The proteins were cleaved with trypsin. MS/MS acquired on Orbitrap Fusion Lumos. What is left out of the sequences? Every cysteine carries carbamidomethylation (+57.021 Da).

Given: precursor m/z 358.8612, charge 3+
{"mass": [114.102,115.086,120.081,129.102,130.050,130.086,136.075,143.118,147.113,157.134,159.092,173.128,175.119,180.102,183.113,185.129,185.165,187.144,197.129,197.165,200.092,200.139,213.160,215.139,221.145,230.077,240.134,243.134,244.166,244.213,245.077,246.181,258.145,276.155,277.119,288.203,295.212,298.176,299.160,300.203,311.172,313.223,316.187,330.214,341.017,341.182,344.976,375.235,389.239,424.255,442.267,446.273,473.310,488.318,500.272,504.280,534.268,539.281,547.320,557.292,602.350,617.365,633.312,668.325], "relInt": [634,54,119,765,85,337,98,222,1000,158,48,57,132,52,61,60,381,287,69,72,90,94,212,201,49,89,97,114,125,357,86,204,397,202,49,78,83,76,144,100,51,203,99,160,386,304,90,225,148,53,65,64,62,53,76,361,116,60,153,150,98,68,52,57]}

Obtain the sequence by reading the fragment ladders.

Precursor neutral mass is 1073.562 Da (m/z 358.8612, charge state 3+).

The y ions, taken from the C-terminus, build up from water plus a proton (19.018):
y1 147.113: +128.095 = K
y2 276.155: +129.042 = E
y3 389.239: +113.084 = L/I
y5 633.312: +244.073 = a gap that fits D + E, or M(+15.99) + P (order open)
Remaining mass between the last y ion and MH+: 441.26 = residues not identified by this step

b ions in order from the N-terminus, measured from a proton (1.007):
b2 200.139: +199.132 = a gap that fits A + K (order open)
b3 313.223: +113.084 = L/I
b4 442.267: +129.044 = E
b5 557.292: +115.025 = D

From b 557.292, y 389.239 and the neutral mass: 129.05 = E

Reading, N- to C-terminus: (199.132 Da)LEDELEK (unresolved stretches are given as masses). Any L could be I.

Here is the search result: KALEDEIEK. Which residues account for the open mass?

KA accounts for the 199.132 gap (calc. 199.132).
Peptide mass: 1073.560 Da (calculated).

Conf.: 99%
Peak labels: 147.113 [y1], 276.155 [y2], 389.239 [y3], 633.312 [y5], 200.139 [b2], 313.223 [b3], 442.267 [b4], 557.292 [b5], 129.102 [y1-H2O], 130.086 [y1-NH3], 258.145 [y2-H2O], 500.272 [y4-H2O], 183.113 [b2-NH3], 295.212 [b3-H2O], 424.255 [b4-H2O], 539.281 [b5-H2O], 668.325 [b6-H2O]